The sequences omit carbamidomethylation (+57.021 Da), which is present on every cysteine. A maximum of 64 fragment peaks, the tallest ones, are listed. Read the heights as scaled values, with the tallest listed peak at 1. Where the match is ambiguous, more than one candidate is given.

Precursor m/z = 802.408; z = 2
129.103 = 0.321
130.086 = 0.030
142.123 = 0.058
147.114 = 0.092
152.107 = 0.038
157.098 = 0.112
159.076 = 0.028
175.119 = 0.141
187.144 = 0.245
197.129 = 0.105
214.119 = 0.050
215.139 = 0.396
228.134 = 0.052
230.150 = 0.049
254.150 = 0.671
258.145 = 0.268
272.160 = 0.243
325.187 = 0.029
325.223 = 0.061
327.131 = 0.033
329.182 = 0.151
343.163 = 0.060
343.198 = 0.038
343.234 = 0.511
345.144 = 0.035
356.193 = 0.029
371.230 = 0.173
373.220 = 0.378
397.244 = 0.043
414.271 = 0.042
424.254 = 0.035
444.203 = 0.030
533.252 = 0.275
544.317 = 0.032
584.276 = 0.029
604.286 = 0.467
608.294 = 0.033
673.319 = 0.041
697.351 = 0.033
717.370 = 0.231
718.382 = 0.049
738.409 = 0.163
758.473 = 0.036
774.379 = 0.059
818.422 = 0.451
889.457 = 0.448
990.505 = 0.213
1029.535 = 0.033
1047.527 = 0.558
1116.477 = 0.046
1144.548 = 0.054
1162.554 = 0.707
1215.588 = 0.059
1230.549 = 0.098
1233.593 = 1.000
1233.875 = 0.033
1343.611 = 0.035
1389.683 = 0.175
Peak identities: y1 +R = 175.12, y3 +PT = 373.22, y4 +C = 533.25, y5 +A = 604.29, y6 +I = 717.37, y7 +T = 818.42, y8 +A = 889.46, y9 +T = 990.51, y10 +G = 1047.53, y11 +D = 1162.55, y12 +A = 1233.59, y14 +GV = 1389.68, b2 +LT = 215.14, b3 +G = 272.16, b4 +V = 371.23, y3-NH3 = 356.19, y11-H2O = 1144.55, y12-H2O = 1215.59, y12-H2O^2 = 608.29, b2-H2O = 197.13, b3-H2O = 254.15, b5-H2O = 424.25, b8-H2O = 697.35, a2 = 187.14, a4 = 343.23, int GV-CO = 129.10, int GV = 157.10, int TG = 159.08, int GVA = 228.13, int TGV = 258.15, int TGVA = 329.18, int GVAD = 343.16, int ADGT = 345.14
Possible peptides:
1. LTGVADGTATIACPTR	99%
Elemental formula: C66H114N20O24S; Backbone bonds with an ion: 13 of 15; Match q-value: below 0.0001; Organism: Paracoccus denitrificans; Precursor neutral mass: 1602.801 Da; Stretches of unproven order: L1-T2, P14-T15

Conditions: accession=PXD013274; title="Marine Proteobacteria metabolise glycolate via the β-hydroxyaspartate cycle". The sample originates from Paracoccus denitrificans PD1222. Conditions of this sample: strain: PD1222; material: cells; time: mid-exponential phase; extract: SDS lysate, tryptic peptides (SP3). Protein cleavage by trypsin. Source instrument: Q Exactive.